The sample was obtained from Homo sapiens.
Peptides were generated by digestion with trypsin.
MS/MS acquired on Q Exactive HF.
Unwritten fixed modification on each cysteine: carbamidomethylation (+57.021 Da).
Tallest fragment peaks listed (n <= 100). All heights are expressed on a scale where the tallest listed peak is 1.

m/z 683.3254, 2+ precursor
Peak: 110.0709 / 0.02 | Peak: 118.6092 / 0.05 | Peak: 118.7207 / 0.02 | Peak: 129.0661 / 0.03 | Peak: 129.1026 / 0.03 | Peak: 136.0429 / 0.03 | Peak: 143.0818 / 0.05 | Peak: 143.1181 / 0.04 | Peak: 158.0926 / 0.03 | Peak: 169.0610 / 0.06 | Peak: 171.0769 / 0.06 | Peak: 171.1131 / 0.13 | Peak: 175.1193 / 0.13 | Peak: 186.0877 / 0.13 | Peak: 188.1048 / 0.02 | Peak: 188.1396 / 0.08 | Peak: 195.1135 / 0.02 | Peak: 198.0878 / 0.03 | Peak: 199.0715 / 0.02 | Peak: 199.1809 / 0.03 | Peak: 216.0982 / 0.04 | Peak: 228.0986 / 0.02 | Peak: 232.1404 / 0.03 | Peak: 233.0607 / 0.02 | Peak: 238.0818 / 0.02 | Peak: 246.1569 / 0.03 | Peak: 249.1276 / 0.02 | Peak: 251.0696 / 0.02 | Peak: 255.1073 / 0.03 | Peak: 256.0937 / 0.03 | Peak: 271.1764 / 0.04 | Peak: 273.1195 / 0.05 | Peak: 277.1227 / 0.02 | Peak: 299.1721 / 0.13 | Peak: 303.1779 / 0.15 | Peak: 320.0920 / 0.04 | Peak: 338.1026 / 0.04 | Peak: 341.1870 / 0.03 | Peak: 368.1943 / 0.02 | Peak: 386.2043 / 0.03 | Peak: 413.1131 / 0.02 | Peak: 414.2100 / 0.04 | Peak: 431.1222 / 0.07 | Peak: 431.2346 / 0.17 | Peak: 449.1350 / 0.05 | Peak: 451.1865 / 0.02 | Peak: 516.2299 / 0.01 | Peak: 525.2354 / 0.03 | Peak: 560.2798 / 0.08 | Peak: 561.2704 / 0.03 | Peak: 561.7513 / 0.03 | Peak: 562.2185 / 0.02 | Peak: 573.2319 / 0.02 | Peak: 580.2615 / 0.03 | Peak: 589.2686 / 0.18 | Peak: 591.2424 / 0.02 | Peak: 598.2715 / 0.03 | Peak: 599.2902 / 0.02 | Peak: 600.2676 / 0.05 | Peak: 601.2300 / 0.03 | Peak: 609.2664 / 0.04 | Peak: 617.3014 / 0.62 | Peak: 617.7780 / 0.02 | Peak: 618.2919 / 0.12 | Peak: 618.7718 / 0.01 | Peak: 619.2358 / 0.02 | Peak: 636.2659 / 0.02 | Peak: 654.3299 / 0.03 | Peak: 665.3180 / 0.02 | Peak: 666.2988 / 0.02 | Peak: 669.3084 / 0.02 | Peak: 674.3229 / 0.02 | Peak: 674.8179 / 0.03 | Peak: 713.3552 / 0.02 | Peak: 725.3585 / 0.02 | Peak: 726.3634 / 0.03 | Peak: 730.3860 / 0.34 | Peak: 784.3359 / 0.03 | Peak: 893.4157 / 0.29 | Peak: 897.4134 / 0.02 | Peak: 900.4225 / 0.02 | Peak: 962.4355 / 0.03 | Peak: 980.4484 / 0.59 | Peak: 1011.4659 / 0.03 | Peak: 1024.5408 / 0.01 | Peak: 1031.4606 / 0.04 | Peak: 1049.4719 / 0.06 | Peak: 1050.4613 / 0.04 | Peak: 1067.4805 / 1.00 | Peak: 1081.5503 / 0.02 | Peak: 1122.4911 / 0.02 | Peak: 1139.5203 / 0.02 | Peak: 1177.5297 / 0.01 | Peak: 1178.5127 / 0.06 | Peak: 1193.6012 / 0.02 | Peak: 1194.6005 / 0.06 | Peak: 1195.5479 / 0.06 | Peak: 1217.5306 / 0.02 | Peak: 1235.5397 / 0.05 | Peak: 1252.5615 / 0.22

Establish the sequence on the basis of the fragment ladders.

Precursor (2+) at m/z 683.3254: neutral mass 1364.636 Da.

Here is the y series, read from the C-terminus and starting from water plus a proton (19.018):
y1 175.1193: +156.1015 = R
y2 246.1569: +71.0376 = A
y3 303.1779: +57.0210 = G
y4 431.2346: +128.0567 = Q
y5 560.2798: +129.0452 = E
y6 617.3014: +57.0216 = G
y7 730.3860: +113.0846 = L/I
y8 893.4157: +163.0297 = M(+31.99)
y9 980.4484: +87.0327 = S
y10 1067.4805: +87.0321 = S
y11 1195.5479: +128.0674 = Q
y12 1252.5615: +57.0136 = G
Beyond the last y ion, up to the whole peptide (MH+): 113.08 = L/I

b ladder as read from the N-terminus, with a proton (1.007) as the base:
b2 171.1131: +170.1058 = a gap consistent with A + V, or G + L/I
b3 299.1721: +128.0590 = Q
b4 386.2043: +87.0322 = S
b? 636.2659: +250.0616 = unidentified residues

The spectrum matches LGQSSM[Dioxidation]LGEQGAR, whose calculated mass is 1364.635 Da. The masses do not tell L from I, so that choice is not read from the ladders.

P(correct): 0.90
Labelled peaks: [(1067.4805, "y10"), (617.3014, "y6"), (980.4484, "y9"), (730.3860, "y7"), (893.4157, "y8"), (1252.5615, "y12"), (589.2686, "y11-H2O++"), (431.2346, "y4"), (303.1779, "y3"), (299.1721, "b3"), (186.0877, "internal GQ"), (175.1193, "y1"), (171.1131, "b2"), (560.2798, "y5"), (1049.4719, "y10-H2O"), (1178.5127, "y11-NH3"), (1195.5479, "y11"), (273.1195, "internal GQS"), (1235.5397, "y12-NH3"), (216.0982, "internal QS"), (271.1764, "a3"), (320.0920, "internal SSM[Dioxidation]-H2O"), (1050.4613, "y10-NH3"), (143.1181, "a2"), (338.1026, "internal SSM[Dioxidation]"), (414.2100, "y4-NH3"), (198.0878, "internal QS-H2O"), (386.2043, "b4"), (246.1569, "y2"), (962.4355, "y9-H2O"), (674.8179, "prec-NH3++"), (129.0661, "internal GA"), (158.0926, "y1-NH3"), (255.1073, "internal GQS-H2O"), (525.2354, "y10-H2O++"), (598.2715, "y11++"), (619.2358, "b6-NH3"), (368.1943, "b4-H2O"), (674.3229, "prec-H2O++"), (188.1048, "internal QS-CO"), (251.0696, "internal SM[Dioxidation]"), (617.7780, "y12-H2O++"), (451.1865, "internal SSM[Dioxidation]L"), (249.1276, "internal M[Dioxidation]L-CO"), (636.2659, "b6"), (233.0607, "internal SM[Dioxidation]-H2O"), (599.2902, "y6-H2O"), (277.1227, "internal M[Dioxidation]L"), (713.3552, "y7-NH3"), (1177.5297, "y11-H2O")]